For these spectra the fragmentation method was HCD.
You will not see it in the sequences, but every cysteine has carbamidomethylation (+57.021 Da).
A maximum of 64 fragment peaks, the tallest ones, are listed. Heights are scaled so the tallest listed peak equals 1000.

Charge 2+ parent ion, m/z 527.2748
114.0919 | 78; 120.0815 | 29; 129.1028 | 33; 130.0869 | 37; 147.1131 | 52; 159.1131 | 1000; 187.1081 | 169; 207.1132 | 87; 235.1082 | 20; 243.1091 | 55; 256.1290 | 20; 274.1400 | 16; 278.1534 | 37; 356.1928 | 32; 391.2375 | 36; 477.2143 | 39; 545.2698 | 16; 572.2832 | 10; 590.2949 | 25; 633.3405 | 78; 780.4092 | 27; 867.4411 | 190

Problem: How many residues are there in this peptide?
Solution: Its length is 9 residues.

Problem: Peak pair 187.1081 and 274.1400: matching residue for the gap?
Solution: The distance between the peaks is 87.0319, which fits the residue mass of serine (S), 87.0320.

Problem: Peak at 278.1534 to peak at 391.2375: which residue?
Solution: Spacing 113.0841 -> leucine or isoleucine (L/I), residue mass 113.0841.

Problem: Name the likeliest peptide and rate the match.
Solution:
#1 SVSFNQLMK (99%)

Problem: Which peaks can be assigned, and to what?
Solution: 120.08 is immonium F, 129.10 is y1-H2O, 130.09 is y1-NH3, 147.11 is y1, 159.11 is a2, 187.11 is b2, 207.11 is internal-SF-CO, 235.11 is internal-SF, 243.11 is internal-NQ, 256.13 is b3-H2O, 274.14 is b3, 278.15 is y2, 356.19 is internal-NQL, 391.24 is y3, 633.34 is y5, 780.41 is y6, 867.44 is y7

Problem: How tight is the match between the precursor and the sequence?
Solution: Calculated m/z 527.2735 implies an error of +2.4 ppm.

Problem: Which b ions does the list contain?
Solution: b2 and b3.